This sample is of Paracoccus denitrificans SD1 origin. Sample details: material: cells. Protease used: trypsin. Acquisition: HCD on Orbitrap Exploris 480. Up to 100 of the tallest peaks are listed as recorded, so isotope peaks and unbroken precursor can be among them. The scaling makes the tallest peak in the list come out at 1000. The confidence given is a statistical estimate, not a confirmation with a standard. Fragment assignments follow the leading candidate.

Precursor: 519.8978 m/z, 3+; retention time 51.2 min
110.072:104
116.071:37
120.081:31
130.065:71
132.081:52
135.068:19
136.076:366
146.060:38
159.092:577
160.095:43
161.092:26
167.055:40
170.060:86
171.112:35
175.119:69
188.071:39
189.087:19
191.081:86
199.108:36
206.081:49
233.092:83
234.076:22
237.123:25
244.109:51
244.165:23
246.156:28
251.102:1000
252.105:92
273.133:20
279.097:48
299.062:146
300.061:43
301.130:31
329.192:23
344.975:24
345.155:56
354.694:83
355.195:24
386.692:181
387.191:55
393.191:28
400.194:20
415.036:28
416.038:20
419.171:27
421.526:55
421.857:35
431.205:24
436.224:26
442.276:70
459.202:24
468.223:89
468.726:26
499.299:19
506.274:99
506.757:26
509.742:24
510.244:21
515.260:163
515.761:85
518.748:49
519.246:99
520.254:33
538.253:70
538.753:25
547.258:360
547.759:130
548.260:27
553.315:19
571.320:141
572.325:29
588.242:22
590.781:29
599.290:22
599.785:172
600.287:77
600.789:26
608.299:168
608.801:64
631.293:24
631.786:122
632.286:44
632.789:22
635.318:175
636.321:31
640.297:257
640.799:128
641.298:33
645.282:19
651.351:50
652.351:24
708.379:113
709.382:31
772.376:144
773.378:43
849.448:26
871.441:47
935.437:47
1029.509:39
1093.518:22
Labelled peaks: H immonium (110.072), Y immonium (136.076), W immonium (159.092), W immonium isotope (160.095), y1 (175.119), internal-WG (244.109), y2 (246.156), a2 (251.102), a2 isotope (252.105), internal-YH-CO (273.133), b2 (279.097), internal-YH (301.130), y3-CH4SO (329.192), internal-WGT (345.155), y6-CH4SO^2 (354.694), y6-CH4SO^2 isotope (355.195), y6^2 (386.692), y6^2 isotope (387.191), y3 (393.191), y7-CH4SO^2 (436.224), y4-CH4SO (442.276), y7^2 (468.223), y7^2 isotope (468.726), y4 (506.274), y8-H2O^2 (509.742), y8-H2O^2 isotope (510.244), y9-CH4SO^2 (515.260), y9-CH4SO^2 isotope (515.761), y9-H2O^2 (538.253), y9-H2O^2 isotope (538.753), y9^2 (547.258), y9^2 isotope (547.759), y9^2 2nd isotope (548.260), y5-CH4SO (571.320), y5-CH4SO isotope (572.325), y10-CH4SO^2 (608.299), y10-CH4SO^2 isotope (608.801), y10-H2O^2 (631.293), y10-NH3^2 (631.786), y10-NH3^2 isotope (632.286), y10-NH3^2 2nd isotope (632.789), y5 (635.318), y5 isotope (636.321), y10^2 (640.297), y10^2 isotope (640.799), y10^2 2nd isotope (641.298), y6-CH4SO (708.379), y6-CH4SO isotope (709.382), y6 (772.376), y6 isotope (773.378), y7-CH4SO (871.441), y7 (935.437), y9-CH4SO (1029.509), y9 (1093.518)
Peptide matches:
1. DYWGTYHELM[+15.9949]AR | near certain, 99%
Modified residues: oxidation on M10
Elemental formula: C70H96N18O21S
Mass error: -0.2 ppm
Matched intensity: 75%
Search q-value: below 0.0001
Source protein: Malate dehydrogenase (Oxaloacetate-decarboxylating) (NADP(+))., Phosphate acetyltransferase (Pden_2224, A1B472)
Protein positions: 512-523
Measured neutral mass: 1556.672 Da